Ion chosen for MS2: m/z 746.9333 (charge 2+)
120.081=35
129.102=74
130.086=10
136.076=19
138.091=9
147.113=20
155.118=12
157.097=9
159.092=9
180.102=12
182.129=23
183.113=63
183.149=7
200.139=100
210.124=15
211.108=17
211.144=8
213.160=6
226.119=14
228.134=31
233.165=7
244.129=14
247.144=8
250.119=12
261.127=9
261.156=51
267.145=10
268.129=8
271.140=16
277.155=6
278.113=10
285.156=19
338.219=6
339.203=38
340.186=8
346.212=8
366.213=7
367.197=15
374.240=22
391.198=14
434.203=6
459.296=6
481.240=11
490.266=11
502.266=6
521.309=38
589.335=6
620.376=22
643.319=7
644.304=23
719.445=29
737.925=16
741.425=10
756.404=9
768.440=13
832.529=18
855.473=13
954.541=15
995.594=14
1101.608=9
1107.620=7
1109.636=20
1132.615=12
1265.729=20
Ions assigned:
y1 +K 147.113
y2 +N 261.156
y3 +L 374.240
y4 +F 521.309
y5 +V 620.376
y6 +V 719.445
y7 +I 832.529
y8 +Y 995.594
y9 +N 1109.636
y11 +GV 1265.729
b2 +QV 228.134
b3 +G 285.156
y1-H2O 129.102
y1-NH3 130.086
y2-NH3 244.129
b2-H2O 210.124
b2-NH3 211.108
b3-H2O 267.145
b3-NH3 268.129
b4-H2O 366.213
b4-NH3 367.197
b5-NH3 481.240
b6-H2O 643.319
b6-NH3 644.304
b7-H2O 756.404
b8-H2O 855.473
b9-H2O 954.541
b10-H2O 1101.608
a2 200.139
p-H2O^2 737.925
int. VG 157.097
int. IV 213.160
int. VF 247.144
int. NY-CO 250.119
int. GVN 271.140
int. YI 277.155
int. NY 278.113
int. VVF 346.212
int. NYI 391.198
int. GVNY 434.203
int. IVVF 459.296
int. VNYI 490.266
immonium F 120.081
immonium Y 136.076
Candidate: QVGVNYIVVFLNK [0.99]
Elemental formula: C71H113N17O18
Monoisotopic mass: 1491.8449 Da
Precursor error: +4.8 ppm
Matched intensity: 75%
Bonds covered: 11 of 12
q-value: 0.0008
Species: Thermoclostridium stercorarium
Precursor neutral mass: 1491.852 Da
Cleavage: one end was not made by the enzyme
Order not fixed by the main ion series: Q1-V2

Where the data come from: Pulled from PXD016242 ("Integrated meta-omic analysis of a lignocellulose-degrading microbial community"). Experimental condition: organism: SEM1b microbial consortium (Ruminiclostridium thermocellum, Coprothermobacter proteolyticus, Methanothermobacter thermautotrophicus and others); material: cells from culture; medium: spruce cellulose medium; time: 38 h. Enzymatic digestion was performed using trypsin. Instrument and fragmentation method: Q Exactive, HCD.